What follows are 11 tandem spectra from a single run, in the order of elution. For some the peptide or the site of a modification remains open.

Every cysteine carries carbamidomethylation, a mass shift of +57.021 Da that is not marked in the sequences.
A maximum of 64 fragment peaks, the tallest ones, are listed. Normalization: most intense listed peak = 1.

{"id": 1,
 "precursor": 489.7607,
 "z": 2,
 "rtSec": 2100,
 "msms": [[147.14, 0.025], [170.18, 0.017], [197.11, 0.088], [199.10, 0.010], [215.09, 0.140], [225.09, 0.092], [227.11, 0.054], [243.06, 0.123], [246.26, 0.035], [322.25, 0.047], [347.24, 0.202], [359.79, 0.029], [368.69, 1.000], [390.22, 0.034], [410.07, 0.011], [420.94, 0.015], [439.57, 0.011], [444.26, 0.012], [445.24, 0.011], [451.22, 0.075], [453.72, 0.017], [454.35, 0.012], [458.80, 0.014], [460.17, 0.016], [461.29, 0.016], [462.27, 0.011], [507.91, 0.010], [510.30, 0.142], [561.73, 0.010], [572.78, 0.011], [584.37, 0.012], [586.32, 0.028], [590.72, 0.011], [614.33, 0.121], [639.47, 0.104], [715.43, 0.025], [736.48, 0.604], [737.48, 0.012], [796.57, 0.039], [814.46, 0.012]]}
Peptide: ELPEYTVK (confident, 98%)
Explained peaks: 147.14 y1 | 215.09 a2 | 225.09 b2-H2O | 243.06 b2 | 246.26 y2 | 322.25 b3-H2O | 347.24 y3 | 359.79 y6-H2O(2+) | 368.69 y6(2+) | 451.22 b4-H2O | 510.30 y4 | 614.33 b5-H2O | 639.47 y5 | 715.43 b6-H2O | 736.48 y6 | 737.48 y6 iso1

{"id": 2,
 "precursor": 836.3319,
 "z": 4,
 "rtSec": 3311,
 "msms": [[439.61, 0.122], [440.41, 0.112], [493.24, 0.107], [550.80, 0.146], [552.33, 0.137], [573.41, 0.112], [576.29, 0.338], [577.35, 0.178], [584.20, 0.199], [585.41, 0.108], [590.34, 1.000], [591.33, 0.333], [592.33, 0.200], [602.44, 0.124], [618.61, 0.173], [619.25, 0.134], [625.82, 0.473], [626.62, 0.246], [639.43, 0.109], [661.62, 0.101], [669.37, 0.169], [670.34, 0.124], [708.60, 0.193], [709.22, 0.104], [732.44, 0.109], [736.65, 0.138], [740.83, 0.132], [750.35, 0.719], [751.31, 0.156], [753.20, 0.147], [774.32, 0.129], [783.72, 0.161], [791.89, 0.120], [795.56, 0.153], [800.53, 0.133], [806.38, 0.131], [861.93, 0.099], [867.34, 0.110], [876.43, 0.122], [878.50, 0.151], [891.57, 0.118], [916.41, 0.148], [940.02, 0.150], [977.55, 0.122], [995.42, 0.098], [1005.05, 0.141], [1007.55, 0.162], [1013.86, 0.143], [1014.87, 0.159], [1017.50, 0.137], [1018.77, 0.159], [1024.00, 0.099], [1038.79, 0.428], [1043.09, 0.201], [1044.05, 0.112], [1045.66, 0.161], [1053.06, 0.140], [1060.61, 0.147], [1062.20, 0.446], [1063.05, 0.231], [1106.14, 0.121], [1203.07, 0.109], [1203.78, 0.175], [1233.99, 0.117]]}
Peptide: none found

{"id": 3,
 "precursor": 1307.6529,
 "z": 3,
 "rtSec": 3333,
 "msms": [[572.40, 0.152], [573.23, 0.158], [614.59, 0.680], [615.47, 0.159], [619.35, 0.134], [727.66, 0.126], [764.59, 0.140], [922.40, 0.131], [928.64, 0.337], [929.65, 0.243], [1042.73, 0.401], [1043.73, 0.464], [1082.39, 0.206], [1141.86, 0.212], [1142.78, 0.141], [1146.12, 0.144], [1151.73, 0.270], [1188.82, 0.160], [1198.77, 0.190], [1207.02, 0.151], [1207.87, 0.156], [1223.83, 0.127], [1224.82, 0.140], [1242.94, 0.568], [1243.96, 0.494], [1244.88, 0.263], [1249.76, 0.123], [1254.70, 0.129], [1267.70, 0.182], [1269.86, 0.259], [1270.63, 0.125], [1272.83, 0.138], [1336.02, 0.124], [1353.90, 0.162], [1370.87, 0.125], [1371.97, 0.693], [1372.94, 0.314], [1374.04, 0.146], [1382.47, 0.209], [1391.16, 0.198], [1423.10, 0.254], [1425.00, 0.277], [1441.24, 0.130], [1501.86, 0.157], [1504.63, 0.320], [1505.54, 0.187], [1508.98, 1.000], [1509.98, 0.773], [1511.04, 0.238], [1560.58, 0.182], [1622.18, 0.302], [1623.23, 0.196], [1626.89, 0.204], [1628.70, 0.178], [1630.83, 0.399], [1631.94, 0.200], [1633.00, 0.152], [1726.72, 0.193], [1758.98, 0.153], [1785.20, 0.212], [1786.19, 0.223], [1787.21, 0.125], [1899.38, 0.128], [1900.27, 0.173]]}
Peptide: DNENVVNEYSSHLEKHQLYIHETVNSNIPTKLR (confident, 99%)
Explained peaks: 572.40 b5 | 614.59 y5 | 615.47 y5 iso1 | 727.66 y6 | 928.64 y8 | 929.65 y8 iso1 | 1042.73 y9 | 1082.39 y18(2+) | 1141.86 y10 | 1142.78 y10 iso1 | 1242.94 y11 | 1243.96 y11 iso1 | 1336.02 y22(2+) | 1353.90 y12-H2O | 1371.97 y12 | 1372.94 y12 iso1 | 1423.10 y24(2+) | 1501.86 b13 | 1504.63 y25(2+) | 1508.98 y13 | 1509.98 y13 iso1 | 1622.18 y14 | 1623.23 y14 iso1 | 1630.83 b14 | 1631.94 b14 iso1 | 1758.98 b15 | 1785.20 y15 | 1786.19 y15 iso1

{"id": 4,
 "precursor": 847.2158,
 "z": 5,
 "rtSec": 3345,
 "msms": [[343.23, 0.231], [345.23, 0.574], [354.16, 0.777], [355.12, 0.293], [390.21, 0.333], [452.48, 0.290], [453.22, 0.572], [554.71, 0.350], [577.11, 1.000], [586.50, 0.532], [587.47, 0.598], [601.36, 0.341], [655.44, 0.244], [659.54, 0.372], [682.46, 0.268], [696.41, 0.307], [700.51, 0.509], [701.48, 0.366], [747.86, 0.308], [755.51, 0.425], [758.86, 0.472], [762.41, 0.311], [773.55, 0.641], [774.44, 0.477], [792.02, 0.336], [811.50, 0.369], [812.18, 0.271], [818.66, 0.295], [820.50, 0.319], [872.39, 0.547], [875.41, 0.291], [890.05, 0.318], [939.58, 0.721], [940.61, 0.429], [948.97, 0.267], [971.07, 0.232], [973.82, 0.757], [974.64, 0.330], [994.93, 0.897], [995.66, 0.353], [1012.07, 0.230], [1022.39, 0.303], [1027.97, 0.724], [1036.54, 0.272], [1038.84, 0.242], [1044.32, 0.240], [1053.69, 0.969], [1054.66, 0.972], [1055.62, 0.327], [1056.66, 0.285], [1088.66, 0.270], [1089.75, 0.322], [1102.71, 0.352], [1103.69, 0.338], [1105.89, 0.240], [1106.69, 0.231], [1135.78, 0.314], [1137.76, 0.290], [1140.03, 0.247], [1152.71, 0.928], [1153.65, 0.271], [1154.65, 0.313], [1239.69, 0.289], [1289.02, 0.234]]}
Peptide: (pyro)-QNQVKDNENVVNEYSSHLEKHQLYIHETVNSNIPTK (confident, 99%)
Explained peaks: 345.23 y3 | 354.16 b3 | 453.22 b4 | 577.11 b10(2+) | 659.54 y6 | 696.41 b6 | 773.55 y7 | 872.39 y8 | 939.58 b8 | 940.61 b8 iso1 | 973.82 y9 | 974.64 y9 iso1 | 994.93 y25(3+) | 1027.97 y26(3+) | 1036.54 b9-NH3 | 1044.32 b26(3+) | 1053.69 b9 | 1102.71 y10 | 1105.89 b19(2+) | 1152.71 b10 | 1153.65 b10 iso1 | 1239.69 y11

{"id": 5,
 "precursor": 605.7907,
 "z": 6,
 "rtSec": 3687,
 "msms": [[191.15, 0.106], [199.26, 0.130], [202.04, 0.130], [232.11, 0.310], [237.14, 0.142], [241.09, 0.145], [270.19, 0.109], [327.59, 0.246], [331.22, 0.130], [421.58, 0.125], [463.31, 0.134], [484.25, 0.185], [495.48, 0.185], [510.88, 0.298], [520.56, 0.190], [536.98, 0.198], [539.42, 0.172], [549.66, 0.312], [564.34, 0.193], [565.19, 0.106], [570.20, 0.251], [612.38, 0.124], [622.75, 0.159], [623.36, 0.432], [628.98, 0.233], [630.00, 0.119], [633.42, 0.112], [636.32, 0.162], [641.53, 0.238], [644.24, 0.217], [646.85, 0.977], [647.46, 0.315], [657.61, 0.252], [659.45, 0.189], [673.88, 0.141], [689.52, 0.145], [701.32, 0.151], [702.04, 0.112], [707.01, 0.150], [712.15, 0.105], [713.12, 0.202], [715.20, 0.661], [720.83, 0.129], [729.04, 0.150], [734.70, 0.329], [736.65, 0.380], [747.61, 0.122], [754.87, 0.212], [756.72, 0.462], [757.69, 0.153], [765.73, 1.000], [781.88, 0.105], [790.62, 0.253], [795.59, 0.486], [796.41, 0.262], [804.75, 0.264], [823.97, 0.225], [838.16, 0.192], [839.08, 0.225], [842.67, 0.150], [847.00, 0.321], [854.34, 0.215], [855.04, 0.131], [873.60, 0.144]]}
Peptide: LRVDKNSWQEGDTYACVVMHEALHNHYTQK (confident, 99%)
Explained peaks: 270.19 b2 | 484.25 b4 | 539.42 y4 | 564.34 b9(2+) | 612.38 b5 | 623.36 y15(3+) | 628.98 b10(2+) | 646.85 y16(3+) | 657.61 b11(2+) | 689.52 y11(2+) | 715.20 b12(2+) | 734.70 y18(3+) | 765.73 b13(2+) | 847.00 b14(2+)

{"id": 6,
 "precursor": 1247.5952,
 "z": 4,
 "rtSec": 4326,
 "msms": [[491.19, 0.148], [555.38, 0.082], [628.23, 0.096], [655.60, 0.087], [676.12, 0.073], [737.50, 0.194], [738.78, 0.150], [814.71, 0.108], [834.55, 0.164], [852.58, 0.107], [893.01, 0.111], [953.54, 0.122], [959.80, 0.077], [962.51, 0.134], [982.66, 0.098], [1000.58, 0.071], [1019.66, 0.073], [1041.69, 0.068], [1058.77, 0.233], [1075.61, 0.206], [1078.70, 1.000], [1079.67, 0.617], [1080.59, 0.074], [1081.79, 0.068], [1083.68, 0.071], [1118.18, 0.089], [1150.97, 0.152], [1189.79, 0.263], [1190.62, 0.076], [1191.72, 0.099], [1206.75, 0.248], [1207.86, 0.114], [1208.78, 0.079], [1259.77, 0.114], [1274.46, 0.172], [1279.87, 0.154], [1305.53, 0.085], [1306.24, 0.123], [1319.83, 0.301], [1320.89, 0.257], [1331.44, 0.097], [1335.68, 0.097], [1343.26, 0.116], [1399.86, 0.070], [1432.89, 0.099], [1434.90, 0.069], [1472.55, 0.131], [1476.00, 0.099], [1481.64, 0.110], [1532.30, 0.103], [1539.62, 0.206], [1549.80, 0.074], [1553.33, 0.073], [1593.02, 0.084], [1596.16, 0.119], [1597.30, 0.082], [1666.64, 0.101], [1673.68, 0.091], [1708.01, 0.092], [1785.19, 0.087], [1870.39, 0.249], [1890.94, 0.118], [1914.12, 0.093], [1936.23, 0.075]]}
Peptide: no peptide assigned

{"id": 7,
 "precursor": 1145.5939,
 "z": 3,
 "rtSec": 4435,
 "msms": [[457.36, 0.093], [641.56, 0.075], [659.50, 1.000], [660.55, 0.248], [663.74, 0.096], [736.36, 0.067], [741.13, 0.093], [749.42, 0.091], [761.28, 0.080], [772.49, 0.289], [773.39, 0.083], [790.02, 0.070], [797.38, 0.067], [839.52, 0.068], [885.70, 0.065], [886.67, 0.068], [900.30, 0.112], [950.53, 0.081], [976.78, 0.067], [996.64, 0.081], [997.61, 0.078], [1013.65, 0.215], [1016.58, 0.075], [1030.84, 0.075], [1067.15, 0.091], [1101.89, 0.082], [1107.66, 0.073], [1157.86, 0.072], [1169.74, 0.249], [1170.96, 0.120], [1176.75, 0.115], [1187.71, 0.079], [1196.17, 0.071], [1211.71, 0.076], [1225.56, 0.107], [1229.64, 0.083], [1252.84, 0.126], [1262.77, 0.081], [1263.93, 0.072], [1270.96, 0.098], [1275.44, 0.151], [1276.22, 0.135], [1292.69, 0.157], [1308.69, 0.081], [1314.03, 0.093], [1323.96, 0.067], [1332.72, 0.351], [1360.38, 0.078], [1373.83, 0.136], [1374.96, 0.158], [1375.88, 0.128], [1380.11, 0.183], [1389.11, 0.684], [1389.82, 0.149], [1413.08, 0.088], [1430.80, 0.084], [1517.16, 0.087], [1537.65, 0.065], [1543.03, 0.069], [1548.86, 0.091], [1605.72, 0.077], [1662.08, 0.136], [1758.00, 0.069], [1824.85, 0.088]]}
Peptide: VSQVVHSAVLDVDEEGTEGAAATGVQIIPQSSLK (fairly confident, 90%)
Explained peaks: 659.50 y6 | 660.55 y6 iso1 | 772.49 y7 | 773.39 y7 iso1 | 885.70 y8 | 976.78 b19(2+) | 996.64 y9-NH3 | 1013.65 y9 | 1107.66 a11 | 1169.74 y11 | 1211.71 b25(2+) | 1252.84 y12-H2O | 1270.96 y12 | 1314.03 y26(2+) | 1389.11 b28(2+)

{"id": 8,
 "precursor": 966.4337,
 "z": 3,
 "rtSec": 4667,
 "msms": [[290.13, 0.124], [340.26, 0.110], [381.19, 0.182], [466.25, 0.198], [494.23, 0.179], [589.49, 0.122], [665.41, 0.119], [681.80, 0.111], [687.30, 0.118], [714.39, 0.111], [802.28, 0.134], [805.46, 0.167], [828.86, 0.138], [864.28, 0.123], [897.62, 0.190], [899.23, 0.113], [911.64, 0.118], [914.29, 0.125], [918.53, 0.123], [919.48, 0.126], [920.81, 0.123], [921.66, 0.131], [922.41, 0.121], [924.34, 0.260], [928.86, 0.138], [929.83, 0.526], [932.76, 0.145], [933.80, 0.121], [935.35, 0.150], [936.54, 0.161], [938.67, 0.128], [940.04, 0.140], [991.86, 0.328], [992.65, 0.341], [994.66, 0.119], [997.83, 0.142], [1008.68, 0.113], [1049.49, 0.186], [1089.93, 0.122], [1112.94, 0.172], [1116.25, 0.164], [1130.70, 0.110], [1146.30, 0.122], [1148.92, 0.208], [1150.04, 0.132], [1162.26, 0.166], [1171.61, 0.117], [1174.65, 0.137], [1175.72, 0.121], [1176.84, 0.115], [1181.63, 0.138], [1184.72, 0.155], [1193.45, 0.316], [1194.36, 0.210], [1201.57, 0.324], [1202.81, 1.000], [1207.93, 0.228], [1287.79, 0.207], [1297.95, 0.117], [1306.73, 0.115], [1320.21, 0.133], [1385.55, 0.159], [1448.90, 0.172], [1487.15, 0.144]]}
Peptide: unidentified

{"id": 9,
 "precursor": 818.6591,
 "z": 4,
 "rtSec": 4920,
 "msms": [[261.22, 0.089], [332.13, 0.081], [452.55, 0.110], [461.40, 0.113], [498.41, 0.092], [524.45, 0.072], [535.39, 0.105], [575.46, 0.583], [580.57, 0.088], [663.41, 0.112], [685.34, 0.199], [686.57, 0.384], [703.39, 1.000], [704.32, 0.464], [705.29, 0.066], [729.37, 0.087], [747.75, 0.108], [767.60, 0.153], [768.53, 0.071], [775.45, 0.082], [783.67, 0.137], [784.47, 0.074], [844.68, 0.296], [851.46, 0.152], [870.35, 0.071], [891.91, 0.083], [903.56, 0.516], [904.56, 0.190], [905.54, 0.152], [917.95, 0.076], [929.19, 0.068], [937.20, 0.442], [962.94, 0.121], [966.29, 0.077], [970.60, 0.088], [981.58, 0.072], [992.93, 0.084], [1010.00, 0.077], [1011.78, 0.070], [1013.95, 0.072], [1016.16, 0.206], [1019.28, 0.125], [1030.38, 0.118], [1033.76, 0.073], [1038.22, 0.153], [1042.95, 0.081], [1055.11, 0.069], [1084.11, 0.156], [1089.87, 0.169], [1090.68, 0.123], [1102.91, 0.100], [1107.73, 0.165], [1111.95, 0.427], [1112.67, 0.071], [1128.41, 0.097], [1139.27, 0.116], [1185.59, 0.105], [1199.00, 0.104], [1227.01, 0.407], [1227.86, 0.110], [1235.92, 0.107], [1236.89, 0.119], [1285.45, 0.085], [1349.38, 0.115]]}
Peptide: LLIEMEDWKGDKVMAIYEGFTVQNEANK (confident, 99%)
Explained peaks: 261.22 y2 | 332.13 y3 | 452.55 y8(2+) | 461.40 y4 | 575.46 y5 | 686.57 y18(3+) | 703.39 y6 | 704.32 y6 iso1 | 729.37 b6 | 783.67 y14-H2O(2+) | 844.68 b7 | 891.91 y23(3+) | 903.56 y8 | 904.56 y8 iso1 | 937.20 b16(2+) | 1016.16 y26(3+) | 1033.76 y9-NH3 | 1042.95 b27(3+) | 1102.91 b19-H2O(2+) | 1107.73 y10 | 1111.95 b19(2+) | 1112.67 y20-H2O(2+) | 1227.01 b21-H2O(2+) | 1235.92 b21(2+) | 1236.89 y11 | 1285.45 b22(2+) | 1349.38 b23(2+)

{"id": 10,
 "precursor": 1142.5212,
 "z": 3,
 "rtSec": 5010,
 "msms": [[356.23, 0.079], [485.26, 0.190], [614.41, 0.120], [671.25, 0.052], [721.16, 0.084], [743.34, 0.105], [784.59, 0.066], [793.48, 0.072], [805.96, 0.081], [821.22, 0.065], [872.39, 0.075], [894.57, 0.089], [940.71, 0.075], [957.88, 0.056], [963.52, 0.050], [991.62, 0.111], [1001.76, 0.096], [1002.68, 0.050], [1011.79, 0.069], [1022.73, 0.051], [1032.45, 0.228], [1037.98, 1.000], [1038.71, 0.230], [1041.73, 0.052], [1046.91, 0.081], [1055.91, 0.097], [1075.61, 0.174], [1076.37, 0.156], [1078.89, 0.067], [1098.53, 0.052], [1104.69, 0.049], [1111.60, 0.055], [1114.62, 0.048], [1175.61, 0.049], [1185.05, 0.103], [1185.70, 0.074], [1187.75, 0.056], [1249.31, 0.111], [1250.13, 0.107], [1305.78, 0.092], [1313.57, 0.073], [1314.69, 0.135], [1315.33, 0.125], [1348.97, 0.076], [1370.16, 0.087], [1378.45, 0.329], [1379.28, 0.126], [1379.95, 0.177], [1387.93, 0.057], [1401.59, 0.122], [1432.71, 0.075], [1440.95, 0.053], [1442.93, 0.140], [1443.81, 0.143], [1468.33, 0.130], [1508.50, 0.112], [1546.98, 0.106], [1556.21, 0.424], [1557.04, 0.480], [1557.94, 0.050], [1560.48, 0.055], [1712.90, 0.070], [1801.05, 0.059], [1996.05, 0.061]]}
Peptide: unassigned

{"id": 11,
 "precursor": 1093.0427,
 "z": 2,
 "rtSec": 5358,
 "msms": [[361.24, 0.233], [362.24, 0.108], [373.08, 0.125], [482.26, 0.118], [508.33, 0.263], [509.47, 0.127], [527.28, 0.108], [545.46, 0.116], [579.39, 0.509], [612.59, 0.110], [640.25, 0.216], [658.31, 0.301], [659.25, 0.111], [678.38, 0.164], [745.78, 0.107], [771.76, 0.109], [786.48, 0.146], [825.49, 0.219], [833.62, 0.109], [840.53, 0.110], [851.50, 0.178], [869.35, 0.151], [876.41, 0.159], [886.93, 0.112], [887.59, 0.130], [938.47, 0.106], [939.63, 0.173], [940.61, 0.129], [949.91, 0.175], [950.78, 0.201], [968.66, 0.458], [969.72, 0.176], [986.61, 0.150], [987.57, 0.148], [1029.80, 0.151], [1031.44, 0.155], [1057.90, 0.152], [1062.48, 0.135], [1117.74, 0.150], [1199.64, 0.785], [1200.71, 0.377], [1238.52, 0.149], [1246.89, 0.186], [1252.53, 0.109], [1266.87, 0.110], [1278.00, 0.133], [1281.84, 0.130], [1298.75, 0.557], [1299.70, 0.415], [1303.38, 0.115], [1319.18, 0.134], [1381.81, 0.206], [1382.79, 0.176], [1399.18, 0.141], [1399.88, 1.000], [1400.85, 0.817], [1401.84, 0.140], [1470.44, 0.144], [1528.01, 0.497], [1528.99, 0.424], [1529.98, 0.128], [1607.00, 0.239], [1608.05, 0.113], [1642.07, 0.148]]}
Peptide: ATDEQLKTVMENFVAFVDK (confident, 99%)
Explained peaks: 361.24 y3 | 508.33 y4 | 527.28 b5-H2O | 545.46 b5 | 579.39 y5 | 640.25 b6-H2O | 658.31 b6 | 659.25 b6 iso1 | 678.38 y6 | 786.48 b7 | 825.49 y7 | 887.59 b8 | 939.63 y8 | 940.61 y8 iso1 | 968.66 b9-H2O | 969.72 b9-H2O iso1 | 986.61 b9 | 1057.90 y18(2+) | 1117.74 b10 | 1199.64 y10 | 1200.71 y10 iso1 | 1298.75 y11 | 1299.70 y11 iso1 | 1381.81 y12-H2O | 1382.79 y12-H2O iso1 | 1399.88 y12 | 1400.85 y12 iso1 | 1528.01 y13 | 1528.99 y13 iso1 | 1607.00 b14 | 1608.05 b14 iso1

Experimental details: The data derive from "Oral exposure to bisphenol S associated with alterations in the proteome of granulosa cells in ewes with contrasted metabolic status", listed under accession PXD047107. Species: Ovis aries. Digestion enzyme: trypsin. Data acquired on LTQ Orbitrap Velos. The fragment scans are low resolution (about ±0.5 m/z).